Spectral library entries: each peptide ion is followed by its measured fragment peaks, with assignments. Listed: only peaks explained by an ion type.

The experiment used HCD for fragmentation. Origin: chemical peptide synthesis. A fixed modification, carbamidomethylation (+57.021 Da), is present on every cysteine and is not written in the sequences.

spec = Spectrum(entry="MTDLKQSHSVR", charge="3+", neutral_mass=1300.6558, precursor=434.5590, ions=[(110.071,90,"imm. H"),(158.093,31,"y1-17"),(159.113,20,"int. SV-28"),(175.119,277,"y1"),(187.108,30,"int. SV"),(189.087,65,"int. TD-28"),(197.104,14,"int. SH-28"),(199.072,35,"int. TD-18"),(201.123,180,"int. DL-28"),(205.100,228,"a2"),(215.085,27,"b2-18"),(217.082,201,"int. TD"),(225.098,88,"int. SH"),(229.118,14,"int. DL"),(233.097,44,"b2"),(242.186,118,"int. LK"),(249.643,33,"y4^2"),(257.161,37,"y2-17"),(274.187,78,"y2"),(284.157,22,"y5-18^2"),(293.158,27,"y5^2"),(318.855,16,"y8^3"),(330.113,27,"b3-18"),(330.168,18,"int. TDL"),(335.145,23,"int. QSH-18"),(343.207,18,"y3-18"),(344.194,39,"y3-17"),(348.126,44,"b3"),(348.180,69,"y6-18^2"),(348.675,114,"y6-17^2"),(353.158,23,"int. QSH"),(357.190,21,"y6^2"),(361.219,315,"y3"),(370.245,35,"int. LKQ"),(412.231,30,"y7-18^2"),(412.722,60,"y7-17^2"),(421.235,270,"y7^2"),(469.265,39,"y8-17^2"),(477.778,141,"y8^2"),(480.267,20,"y4-18"),(481.253,66,"y4-17"),(485.271,22,"int. DLKQ"),(498.278,258,"y4"),(526.288,22,"y9-18^2"),(526.779,23,"y9-17^2"),(535.292,65,"y9^2"),(567.299,74,"y5-18"),(576.805,14,"y10-18^2"),(577.305,28,"y10-17^2"),(585.310,724,"y5"),(695.359,156,"y6-18"),(696.344,223,"y6-17"),(713.369,999,"y6"),(823.460,16,"y7-18"),(824.439,36,"y7-17"),(841.463,301,"y7"),(954.551,47,"y8"),(1069.572,15,"y9")])
Probability correct: 99%

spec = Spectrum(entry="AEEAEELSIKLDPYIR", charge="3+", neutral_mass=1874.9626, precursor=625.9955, ions=[(136.076,15,"imm. Y"),(173.092,574,"a2"),(175.119,104,"y1"),(183.077,52,"b2-18"),(183.113,12,"int. LS-18"),(201.087,470,"b2"),(201.123,26,"int. LS"),(213.088,13,"int. DP"),(215.139,26,"int. EL-28"),(231.098,21,"int. EE-28"),(241.082,68,"int. EE-18"),(242.187,25,"int. IK"),(243.133,25,"int. EL"),(259.093,105,"int. EE"),(261.125,14,"int. PY"),(271.178,12,"y2-17"),(274.663,22,"y4^2"),(288.205,12,"y2"),(302.136,13,"a3"),(312.120,85,"b3-18"),(329.220,11,"int. SIK"),(330.129,179,"b3"),(354.167,25,"int. EEL-18"),(357.212,30,"int. KLD"),(372.179,26,"int. EEL"),(401.169,10,"b4"),(442.302,18,"int. LSIK"),(443.216,22,"int. AEEL"),(451.268,15,"y3"),(452.766,82,"y7^2"),(470.298,13,"int. IKLD"),(509.308,19,"y8^2"),(531.297,21,"y4-17"),(548.320,999,"y4"),(552.825,84,"y9^2"),(600.364,10,"y10-18^2"),(609.368,89,"y10^2"),(663.347,121,"y5"),(664.883,34,"y11-18^2"),(673.889,93,"y11^2"),(729.404,30,"y12-18^2"),(738.409,107,"y12^2"),(764.922,15,"y13-18^2"),(773.928,137,"y13^2"),(776.432,188,"y6"),(829.447,63,"y14-18^2"),(838.450,172,"y14^2"),(893.964,16,"y15-18^2"),(902.971,19,"y15^2"),(904.527,224,"y7"),(1017.607,77,"y8"),(1104.644,163,"y9"),(1217.726,36,"y10"),(1346.772,17,"y11")])
Probability correct: 99%

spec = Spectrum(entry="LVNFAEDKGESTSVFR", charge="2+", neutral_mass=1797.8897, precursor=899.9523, ions=[(120.080,36,"imm. F"),(175.120,105,"y1"),(185.165,260,"a2"),(213.160,219,"b2"),(214.118,60,"int. VN"),(234.123,151,"int. NF-28"),(262.119,194,"int. NF"),(305.161,45,"y2-17"),(322.188,87,"y2"),(327.203,447,"b3"),(333.156,145,"int. NFA"),(361.188,37,"int. VNF"),(421.261,32,"y3"),(432.224,37,"int. VNFA"),(446.274,98,"a4"),(462.200,47,"int. NFAE"),(463.185,37,"int. FAED"),(474.271,126,"b4"),(505.766,48,"y9^2"),(508.288,64,"y4"),(517.312,38,"a5"),(545.312,83,"b5"),(563.286,53,"y10^2"),(609.338,57,"y5"),(618.795,35,"y11-18^2"),(627.803,39,"y11^2"),(657.321,27,"b6-17"),(663.319,165,"y12^2"),(674.349,40,"b6"),(696.370,309,"y6"),(736.854,272,"y13^2"),(771.369,27,"b7-18"),(784.868,52,"y14-18^2"),(785.359,118,"y14-17^2"),(789.377,73,"b7"),(793.876,999,"y14^2"),(825.403,97,"y7"),(843.412,220,"y15^2"),(864.420,39,"y8-18"),(882.432,951,"y8"),(890.950,247,"precursor-18^2"),(891.439,244,"precursor-17^2"),(917.471,33,"b8"),(974.497,30,"b9"),(1010.528,429,"y9"),(1103.534,69,"b10"),(1125.554,444,"y10"),(1236.588,35,"y11-18"),(1254.593,471,"y11"),(1307.618,28,"y12-18"),(1325.634,548,"y12"),(1472.706,143,"y13"),(1477.711,24,"b14"),(1586.736,151,"y14"),(1624.777,26,"b15")])
Probability correct: 99%